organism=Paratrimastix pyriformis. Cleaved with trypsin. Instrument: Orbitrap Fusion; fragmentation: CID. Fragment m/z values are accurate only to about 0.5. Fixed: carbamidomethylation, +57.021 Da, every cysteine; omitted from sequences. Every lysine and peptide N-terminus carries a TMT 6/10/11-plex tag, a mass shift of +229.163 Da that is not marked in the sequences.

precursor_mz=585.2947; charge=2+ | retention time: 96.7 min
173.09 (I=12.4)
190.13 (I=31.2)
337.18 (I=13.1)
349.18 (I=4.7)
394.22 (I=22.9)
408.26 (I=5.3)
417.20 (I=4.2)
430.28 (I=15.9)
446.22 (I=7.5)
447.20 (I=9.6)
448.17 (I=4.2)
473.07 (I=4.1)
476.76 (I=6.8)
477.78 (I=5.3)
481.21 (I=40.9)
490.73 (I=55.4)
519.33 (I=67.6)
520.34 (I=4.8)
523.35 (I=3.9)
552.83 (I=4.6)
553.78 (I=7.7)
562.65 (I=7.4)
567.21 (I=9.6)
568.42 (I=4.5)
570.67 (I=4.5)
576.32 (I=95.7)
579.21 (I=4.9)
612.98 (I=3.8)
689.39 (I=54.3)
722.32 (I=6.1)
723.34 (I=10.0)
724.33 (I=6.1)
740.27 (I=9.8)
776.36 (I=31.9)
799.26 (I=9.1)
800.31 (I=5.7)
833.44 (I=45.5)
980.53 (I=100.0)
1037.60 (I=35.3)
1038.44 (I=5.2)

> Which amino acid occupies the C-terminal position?
Asparagine, symbol N.

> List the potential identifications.
TVCVSGFGN
Posterior probability: 0.99

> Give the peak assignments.
173.09 y2-NH3 | 190.13 y2 | 337.18 y3 | 394.22 y4 | 430.28 b2 | 481.21 y5 | 576.32 p-H2O²⁺ | 689.39 b4 | 722.32 y7-H2O | 723.34 y7-NH3 | 724.33 y7-NH3 M+1 | 740.27 y7 | 776.36 b5 | 833.44 b6 | 980.53 b7 | 1037.60 b8 | 1038.44 b8 M+1